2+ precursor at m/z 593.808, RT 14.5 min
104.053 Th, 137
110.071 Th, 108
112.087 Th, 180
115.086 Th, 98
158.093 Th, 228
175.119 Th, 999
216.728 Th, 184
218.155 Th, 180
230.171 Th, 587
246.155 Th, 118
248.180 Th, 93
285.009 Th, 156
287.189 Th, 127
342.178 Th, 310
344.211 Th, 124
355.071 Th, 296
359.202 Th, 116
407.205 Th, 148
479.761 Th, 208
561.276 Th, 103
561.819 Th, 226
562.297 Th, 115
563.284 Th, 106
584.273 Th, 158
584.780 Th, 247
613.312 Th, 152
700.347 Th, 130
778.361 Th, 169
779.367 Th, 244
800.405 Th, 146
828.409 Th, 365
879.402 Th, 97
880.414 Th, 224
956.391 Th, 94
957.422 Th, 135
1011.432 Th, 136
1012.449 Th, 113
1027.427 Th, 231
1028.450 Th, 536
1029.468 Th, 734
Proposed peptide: [TMT6plex]-GYYSQPSR 99%
Mods: a TMT 6/10/11-plex tag on the N-terminus | Molecular formula: C50[13C]4H80N13[15N]O16 | Matched intensity: 38% | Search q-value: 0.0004 | Precursor neutral mass: 1185.601 Da | Order not shown by the fragments: P6-S7
Fragment ions: 175.119 [y(1)] | 359.202 [y(3)] | 287.189 [b(1)] | 613.312 [b(3)] | 700.347 [b(4)] | 828.409 [b(5)] | 158.093 [y(1)-NH3] | 342.178 [y(3)-NH3] | 800.405 [a(5)] | 112.087 [Imm-R-NH3] | 230.171 [cleaved tag]

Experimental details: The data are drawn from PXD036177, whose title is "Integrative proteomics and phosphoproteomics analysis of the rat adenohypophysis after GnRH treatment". Material from Rattus norvegicus was analysed. The sample: material: adenohypophysis; multiplexed conditions: negative control and GnRH (gonadorelin) treated. Digested with trypsin. Tandem mass spectra were obtained on Q Exactive HF by means of HCD fragmentation.